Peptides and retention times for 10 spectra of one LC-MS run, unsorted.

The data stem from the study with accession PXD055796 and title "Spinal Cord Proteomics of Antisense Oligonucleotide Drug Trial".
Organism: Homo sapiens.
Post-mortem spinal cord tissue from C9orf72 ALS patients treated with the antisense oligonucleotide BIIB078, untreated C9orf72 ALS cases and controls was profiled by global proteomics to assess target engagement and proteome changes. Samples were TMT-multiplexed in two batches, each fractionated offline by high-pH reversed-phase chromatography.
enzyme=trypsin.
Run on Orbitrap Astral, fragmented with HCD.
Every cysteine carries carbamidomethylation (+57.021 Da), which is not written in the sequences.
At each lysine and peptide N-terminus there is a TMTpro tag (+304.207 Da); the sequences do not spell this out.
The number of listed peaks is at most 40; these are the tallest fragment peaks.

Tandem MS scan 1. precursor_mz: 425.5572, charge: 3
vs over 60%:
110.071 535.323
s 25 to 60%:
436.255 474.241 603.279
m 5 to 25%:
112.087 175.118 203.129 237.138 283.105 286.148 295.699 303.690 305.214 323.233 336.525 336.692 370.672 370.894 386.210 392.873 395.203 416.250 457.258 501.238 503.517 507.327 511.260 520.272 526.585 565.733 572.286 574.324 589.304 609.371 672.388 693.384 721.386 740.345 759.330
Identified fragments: 175.12: y1, 474.24: y4, 603.28: y5, 740.35: y6, 370.67: y6^2, 436.26: b1, 535.32: b2, 672.39: b3, 336.69: b3^2, 286.15: y2-NH3, 507.33: a2, 110.07: imm. H, 112.09: imm. R-NH3, 305.21: intact tag
What it could be:
  MVHEGNQR	99%
Retention time: 1.4 min

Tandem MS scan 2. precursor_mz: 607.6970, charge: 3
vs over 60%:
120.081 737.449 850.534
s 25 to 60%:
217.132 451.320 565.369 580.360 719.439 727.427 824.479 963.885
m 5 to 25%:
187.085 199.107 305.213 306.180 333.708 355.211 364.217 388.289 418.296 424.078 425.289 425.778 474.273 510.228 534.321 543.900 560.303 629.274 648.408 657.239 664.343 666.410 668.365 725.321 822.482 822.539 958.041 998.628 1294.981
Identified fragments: 451.32: y1, 580.36: y2, 727.43: y3, 364.22: y3^2, 824.48: y4, 418.30: b1, 565.37: b2, 666.41: b3, 737.45: b4, 850.53: b5, 355.21: y3-H2O^2, 648.41: b3-H2O, 719.44: b4-H2O, 822.54: a5, 120.08: imm. F, 305.21: intact tag
What it could be:
  LFTALFPFEK	99%
Retention time: 15.7 min

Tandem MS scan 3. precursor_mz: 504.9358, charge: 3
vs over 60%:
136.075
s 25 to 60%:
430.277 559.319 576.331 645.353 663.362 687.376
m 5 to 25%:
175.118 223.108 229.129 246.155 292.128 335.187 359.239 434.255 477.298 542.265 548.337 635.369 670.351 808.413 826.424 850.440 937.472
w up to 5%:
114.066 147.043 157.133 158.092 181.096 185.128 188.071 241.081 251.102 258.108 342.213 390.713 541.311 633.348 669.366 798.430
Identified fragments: 175.12: y1, 246.16: y2, 359.24: y3, 430.28: y4, 559.32: y5, 687.38: y6, 850.44: y7, 937.47: y8, 434.26: b1, 576.33: b3, 663.36: b4, 826.42: b5, 158.09: y1-NH3, 229.13: y2-NH3, 342.21: y3-NH3, 541.31: y5-H2O, 669.37: y6-H2O, 670.35: y6-NH3, 335.19: y6-H2O^2, 645.35: b4-H2O, 808.41: b5-H2O, 477.30: a2, 548.34: a3, 635.37: a4, 798.43: a5, 157.13: AL-CO internal, 185.13: AL internal, 223.11: SY-CO internal, 251.10: SY internal, 258.11: QE internal, 292.13: YQ internal, 136.08: imm. Y
What it could be:
  EAASYQEALAR	99%
Retention time: 2.9 min

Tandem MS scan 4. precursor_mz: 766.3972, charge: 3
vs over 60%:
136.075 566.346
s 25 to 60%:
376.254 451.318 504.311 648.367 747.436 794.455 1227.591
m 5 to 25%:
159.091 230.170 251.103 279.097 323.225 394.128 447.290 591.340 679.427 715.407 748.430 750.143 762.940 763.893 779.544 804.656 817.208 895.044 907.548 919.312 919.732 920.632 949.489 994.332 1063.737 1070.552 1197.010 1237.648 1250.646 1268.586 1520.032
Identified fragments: 451.32: y1, 566.35: y2, 679.43: y3, 794.46: y4, 907.55: y5, 376.25: b1, 447.29: b2, 504.31: b3, 591.34: b4, 648.37: b5, 747.44: b6, 949.49: b8, 1227.59: b10, 251.10: DY-CO internal, 279.10: DY internal, 394.13: DYD internal, 136.08: imm. Y
What it could be:
  AAGSGVSDYDYLDLDK	99%
Retention time: 9.6 min

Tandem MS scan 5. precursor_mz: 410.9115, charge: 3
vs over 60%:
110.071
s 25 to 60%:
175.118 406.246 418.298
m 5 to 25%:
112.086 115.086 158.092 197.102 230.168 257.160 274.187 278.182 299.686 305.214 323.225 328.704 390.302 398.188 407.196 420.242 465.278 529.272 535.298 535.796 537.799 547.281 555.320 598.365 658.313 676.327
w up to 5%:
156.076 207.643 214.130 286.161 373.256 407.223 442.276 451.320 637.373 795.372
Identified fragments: 175.12: y1, 274.19: y2, 373.26: y3, 598.37: y5, 299.69: y5^2, 406.25: y7^2, 420.24: b1, 158.09: y1-NH3, 257.16: y2-NH3, 112.09: imm. R-NH3, 305.21: intact tag
What it could be:
  DGRPQVVR	99%
Retention time: 1.5 min

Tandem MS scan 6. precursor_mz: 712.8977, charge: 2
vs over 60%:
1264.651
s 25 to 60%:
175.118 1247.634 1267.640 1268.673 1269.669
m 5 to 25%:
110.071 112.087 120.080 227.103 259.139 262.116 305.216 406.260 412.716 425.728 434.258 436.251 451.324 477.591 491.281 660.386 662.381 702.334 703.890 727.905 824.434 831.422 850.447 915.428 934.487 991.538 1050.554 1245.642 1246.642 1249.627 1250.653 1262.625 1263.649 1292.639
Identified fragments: 175.12: y1, 662.38: y6, 991.54: y9, 434.26: b1, 850.45: b5, 1050.55: b7, 259.14: y2-NH3, 406.26: a1, 703.89: precursor-H2O^2, 112.09: imm. R-NH3
What it could be:
  EISESLSVTR	99%
Retention time: 4.2 min

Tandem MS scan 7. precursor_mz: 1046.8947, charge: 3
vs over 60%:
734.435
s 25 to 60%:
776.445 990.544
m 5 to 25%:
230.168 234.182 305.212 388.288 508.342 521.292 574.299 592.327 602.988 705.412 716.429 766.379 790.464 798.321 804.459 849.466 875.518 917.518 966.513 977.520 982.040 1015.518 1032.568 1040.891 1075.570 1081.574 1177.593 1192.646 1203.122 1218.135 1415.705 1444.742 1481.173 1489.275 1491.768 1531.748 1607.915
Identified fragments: 508.34: y2, 734.44: y4, 849.47: y5, 977.52: y6, 1177.59: y8, 1531.75: y12, 766.38: y12^2, 521.29: b2, 592.33: b3, 705.41: b4, 776.45: b5, 875.52: b6, 990.54: b7, 1607.92: b11, 804.46: b11^2, 1081.57: b17^2, 1203.12: b19^2, 716.43: y4-H2O, 1040.89: precursor-H2O^3, 305.21: intact tag
What it could be:
  SEALAVDGAGKPGAEEAQDPEGK	99%
Retention time: 5.1 min

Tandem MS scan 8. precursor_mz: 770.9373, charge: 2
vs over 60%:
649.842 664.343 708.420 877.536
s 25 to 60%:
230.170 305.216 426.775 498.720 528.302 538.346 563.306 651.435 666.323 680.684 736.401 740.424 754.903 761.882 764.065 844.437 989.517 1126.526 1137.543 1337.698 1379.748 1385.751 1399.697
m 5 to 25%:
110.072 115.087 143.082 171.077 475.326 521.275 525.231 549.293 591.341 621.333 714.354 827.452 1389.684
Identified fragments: 651.44: y3, 877.54: y5, 563.31: b2, 664.34: b3, 989.52: b6, 305.22: intact tag
What it could be:
  EETPEVTK	95%
Retention time: 2.8 min

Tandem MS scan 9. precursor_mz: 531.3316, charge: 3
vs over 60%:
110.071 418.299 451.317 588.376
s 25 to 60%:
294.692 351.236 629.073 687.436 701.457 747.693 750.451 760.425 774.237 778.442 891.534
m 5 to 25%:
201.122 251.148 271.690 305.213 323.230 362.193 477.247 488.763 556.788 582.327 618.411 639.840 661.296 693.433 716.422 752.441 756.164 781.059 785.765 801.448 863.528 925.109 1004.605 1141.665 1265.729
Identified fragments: 451.32: y1, 588.38: y2, 294.69: y2^2, 701.46: y3, 351.24: y3^2, 418.30: b1, 618.41: b3, 778.44: b4, 891.53: b5, 1004.61: b6, 1141.67: b7, 760.43: b4-H2O, 750.45: a4, 863.53: a5, 201.12: LS internal, 251.15: LH internal, 110.07: imm. H, 305.21: intact tag
What it could be:
  LLSCLLHK	99%
Retention time: 10.3 min

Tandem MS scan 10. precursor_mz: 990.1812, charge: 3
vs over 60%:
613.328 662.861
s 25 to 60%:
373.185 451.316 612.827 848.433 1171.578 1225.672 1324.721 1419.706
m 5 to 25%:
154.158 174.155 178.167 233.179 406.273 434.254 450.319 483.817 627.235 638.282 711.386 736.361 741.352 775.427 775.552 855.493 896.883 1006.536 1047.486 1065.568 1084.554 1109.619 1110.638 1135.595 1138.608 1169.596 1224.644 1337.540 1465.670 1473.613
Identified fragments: 451.32: y1, 1084.55: y7, 1171.58: y8, 1419.71: y10, 434.25: b1, 1110.64: b4, 1225.67: b5, 613.33: b5^2, 1324.72: b6, 662.86: b6^2, 711.39: b7^2, 775.43: b8^2, 373.19: PQF internal
What it could be:
  EKEDDVPQFTSAGENFDK	99%
Retention time: 7.1 min